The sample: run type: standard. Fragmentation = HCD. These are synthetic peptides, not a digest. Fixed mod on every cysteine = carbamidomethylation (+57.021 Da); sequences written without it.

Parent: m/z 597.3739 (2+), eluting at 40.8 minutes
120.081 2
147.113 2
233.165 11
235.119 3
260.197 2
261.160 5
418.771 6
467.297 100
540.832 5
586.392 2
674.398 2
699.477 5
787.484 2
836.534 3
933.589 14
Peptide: LFPHIQVVIK
Estimated probability: 0.99
PTMs: none; Formula: C59H96N14O12; Calculated monoisotopic mass: 1192.7332 Da; Explained intensity: 99%; Measured neutral mass: 1192.733 Da; Order taken from the database: Q6-V8
Interpreted peaks: y1+ +K at 147.113, y2+ +I at 260.197, y5+ +QVV at 586.392, y6+ +I at 699.477, y7+ +H at 836.534, y7++ at 418.771, y8+ +P at 933.589, y8++ at 467.297, y9++ +F at 540.832, b2+ +LF at 261.160, a2+ at 233.165, int PH at 235.119, int PHIQVV at 674.398, imm(F) at 120.081